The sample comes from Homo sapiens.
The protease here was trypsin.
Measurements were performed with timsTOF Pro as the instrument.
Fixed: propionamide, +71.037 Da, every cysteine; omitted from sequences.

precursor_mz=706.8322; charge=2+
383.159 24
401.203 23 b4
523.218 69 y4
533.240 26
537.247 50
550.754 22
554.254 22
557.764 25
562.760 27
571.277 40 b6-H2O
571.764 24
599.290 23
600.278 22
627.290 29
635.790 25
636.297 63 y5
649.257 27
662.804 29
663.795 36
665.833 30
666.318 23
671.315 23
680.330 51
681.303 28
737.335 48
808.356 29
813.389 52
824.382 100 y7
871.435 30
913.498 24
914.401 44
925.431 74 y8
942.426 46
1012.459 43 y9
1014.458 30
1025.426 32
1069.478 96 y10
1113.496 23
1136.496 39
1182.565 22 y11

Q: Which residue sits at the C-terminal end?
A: Residue: lysine (K).

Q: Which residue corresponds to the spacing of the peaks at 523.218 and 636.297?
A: The spacing comes out at 113.079. That corresponds to leucine or isoleucine (L/I), residue mass 113.084.

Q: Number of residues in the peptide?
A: 13 amino acid residues.

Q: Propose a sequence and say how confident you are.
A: ETLGSTSTICSDK
Match confidence: very strong

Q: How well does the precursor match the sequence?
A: Computed m/z 706.8323, giving -0.2 ppm error.